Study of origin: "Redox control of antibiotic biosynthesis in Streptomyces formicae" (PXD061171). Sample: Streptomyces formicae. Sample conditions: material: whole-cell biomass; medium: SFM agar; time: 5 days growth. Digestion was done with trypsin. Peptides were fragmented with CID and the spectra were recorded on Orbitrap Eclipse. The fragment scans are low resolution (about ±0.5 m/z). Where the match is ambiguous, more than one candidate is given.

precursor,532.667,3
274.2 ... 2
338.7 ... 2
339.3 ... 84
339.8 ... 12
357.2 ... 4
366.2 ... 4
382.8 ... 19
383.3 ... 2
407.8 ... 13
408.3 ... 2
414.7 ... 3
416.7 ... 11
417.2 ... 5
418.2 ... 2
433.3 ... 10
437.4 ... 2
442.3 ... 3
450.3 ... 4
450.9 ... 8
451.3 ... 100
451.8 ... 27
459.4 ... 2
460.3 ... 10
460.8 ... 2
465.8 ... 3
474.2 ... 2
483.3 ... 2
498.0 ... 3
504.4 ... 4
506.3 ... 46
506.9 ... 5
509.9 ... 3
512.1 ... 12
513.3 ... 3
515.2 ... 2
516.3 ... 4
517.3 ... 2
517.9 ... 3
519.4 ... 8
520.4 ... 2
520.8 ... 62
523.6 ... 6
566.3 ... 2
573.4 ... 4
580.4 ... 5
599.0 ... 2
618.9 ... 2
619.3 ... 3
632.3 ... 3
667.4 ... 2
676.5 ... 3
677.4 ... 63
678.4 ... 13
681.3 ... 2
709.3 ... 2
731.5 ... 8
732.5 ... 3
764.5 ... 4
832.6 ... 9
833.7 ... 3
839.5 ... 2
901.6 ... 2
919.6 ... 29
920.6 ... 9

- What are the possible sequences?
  {"[+304.2071]-LITVTSPEK[+304.2071]": "99%"}

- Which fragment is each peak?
  451.3 y1 +K[+304.2071]; 580.4 y2 +E; 677.4 y3 +P; 339.3 y3++; 764.5 y4 +S; 382.8 y4++; 731.5 b4; 832.6 b5 +T; 416.7 b5++; 919.6 b6 +S; 460.3 b6++; 407.8 b5-H2O++; 901.6 b6-H2O; 433.3 y5++ or y1-H2O; 678.4 y3 iso1; 732.5 b4 iso1; 833.7 b5 iso1; 920.6 b6 iso1

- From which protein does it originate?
  UTP--glucose-1-phosphate uridylyltransferase (KY5_0696c, A0A291Q2M0), residues 56 to 64.